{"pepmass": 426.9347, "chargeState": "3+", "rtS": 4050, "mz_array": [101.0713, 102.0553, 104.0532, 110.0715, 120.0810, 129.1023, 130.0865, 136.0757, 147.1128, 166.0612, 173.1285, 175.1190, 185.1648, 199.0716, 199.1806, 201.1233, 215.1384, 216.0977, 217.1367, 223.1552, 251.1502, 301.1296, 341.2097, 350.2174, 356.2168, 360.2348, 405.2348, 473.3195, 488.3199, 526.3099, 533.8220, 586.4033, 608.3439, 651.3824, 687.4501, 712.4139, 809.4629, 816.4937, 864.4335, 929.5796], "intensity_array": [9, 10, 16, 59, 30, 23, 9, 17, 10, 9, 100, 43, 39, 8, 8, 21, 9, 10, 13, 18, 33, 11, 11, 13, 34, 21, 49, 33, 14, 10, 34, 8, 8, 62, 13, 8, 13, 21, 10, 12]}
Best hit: VIHLETLLK(cam)R
Probability correct: 0.90
Mass error: +0.2 ppm | Observed mass: 1277.782 Da | Order taken from the database: V1-I2
Assigned peaks:
175.1190  y1
360.2348  y2
473.3195  y3
586.4033  y4
687.4501  y5
816.4937  y6
929.5796  y7
533.8220  y8++
356.2168  y8+++
350.2174  b3
185.1648  a2
102.0553  immonium E
110.0715  immonium H

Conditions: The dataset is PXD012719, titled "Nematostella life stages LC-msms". Source organism: Nematostella vectensis. The proteins were cleaved with trypsin. Recorded with HCD fragmentation (instrument: Q Exactive).